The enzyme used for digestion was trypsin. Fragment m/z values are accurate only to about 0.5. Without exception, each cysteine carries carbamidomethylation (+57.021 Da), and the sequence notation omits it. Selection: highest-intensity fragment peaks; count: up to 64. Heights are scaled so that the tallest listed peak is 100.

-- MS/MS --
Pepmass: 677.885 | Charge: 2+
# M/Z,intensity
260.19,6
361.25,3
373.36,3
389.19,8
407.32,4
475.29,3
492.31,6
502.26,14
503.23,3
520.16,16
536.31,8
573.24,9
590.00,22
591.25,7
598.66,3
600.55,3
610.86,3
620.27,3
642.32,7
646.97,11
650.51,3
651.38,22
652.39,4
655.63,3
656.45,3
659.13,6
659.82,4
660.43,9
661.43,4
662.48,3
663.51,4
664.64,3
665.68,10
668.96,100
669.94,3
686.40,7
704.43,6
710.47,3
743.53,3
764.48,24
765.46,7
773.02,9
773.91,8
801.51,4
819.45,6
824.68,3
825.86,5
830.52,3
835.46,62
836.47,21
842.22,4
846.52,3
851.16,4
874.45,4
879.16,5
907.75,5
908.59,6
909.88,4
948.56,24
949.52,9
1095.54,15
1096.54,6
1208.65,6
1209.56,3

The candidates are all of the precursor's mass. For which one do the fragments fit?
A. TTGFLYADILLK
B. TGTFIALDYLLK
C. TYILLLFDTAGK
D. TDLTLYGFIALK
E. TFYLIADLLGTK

Candidate B. Matching b and y ions: 9 for A, 16 for B, 1 for C, 5 for D and 3 for E.

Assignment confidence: firm, 99%
Identified fragments: 373.36 y3 | 389.19 b4-H2O | 492.31 a5 | 502.26 b5-H2O | 520.16 b5 | 536.31 y4 | 573.24 b6-H2O | 590.00 y10-H2O++ | 591.25 b6 | 651.38 y5 | 652.39 y5 isotope | 668.96 precursor-H2O++ | 686.40 b7-H2O | 704.43 b7 | 764.48 y6 | 765.46 y6 isotope | 819.45 b8 | 835.46 y7 | 836.47 y7 isotope | 948.56 y8 | 949.52 y8 isotope | 1095.54 b10 or y9 | 1208.65 b11 | 1209.56 b11 isotope